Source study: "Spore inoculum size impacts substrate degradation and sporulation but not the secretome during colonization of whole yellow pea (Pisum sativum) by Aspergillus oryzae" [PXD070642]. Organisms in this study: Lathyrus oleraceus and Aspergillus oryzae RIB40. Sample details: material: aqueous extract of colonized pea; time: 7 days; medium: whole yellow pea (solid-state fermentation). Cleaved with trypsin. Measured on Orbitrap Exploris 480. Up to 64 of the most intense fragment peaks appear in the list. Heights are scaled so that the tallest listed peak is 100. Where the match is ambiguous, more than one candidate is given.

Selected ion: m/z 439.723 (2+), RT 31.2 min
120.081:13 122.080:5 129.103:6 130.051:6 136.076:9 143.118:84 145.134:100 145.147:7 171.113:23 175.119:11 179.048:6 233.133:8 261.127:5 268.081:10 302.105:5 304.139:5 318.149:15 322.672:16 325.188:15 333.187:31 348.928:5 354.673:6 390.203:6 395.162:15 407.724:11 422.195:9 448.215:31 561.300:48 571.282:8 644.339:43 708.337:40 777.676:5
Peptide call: GIM[Oxidation]LDTGR
Estimated probability: 0.99
Modified residues: oxidation on M3
Formula: C35H63N11O13S
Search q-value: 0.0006
Source protein: Beta-hexosaminidase (AO090005000639, Q2URY6)
Residues: 186-193
Protein's organism: Aspergillus oryzae
Neutral mass: 877.431 Da
Order not fixed by the main ion series: G1-I2, T6-G7
Annotation: y1 at 175.119, y3 at 333.187, y4 at 448.215, y5 at 561.300, y6 at 708.337, y6(2+) at 354.673, b2 at 171.113, b3 at 318.149, y6-CH4SO at 644.339, y6-CH4SO(2+) at 322.672, a2 at 143.118, precursor-CH4SO(2+) at 407.724, IM[Oxidation]-CO internal at 233.133, IM[Oxidation] internal at 261.127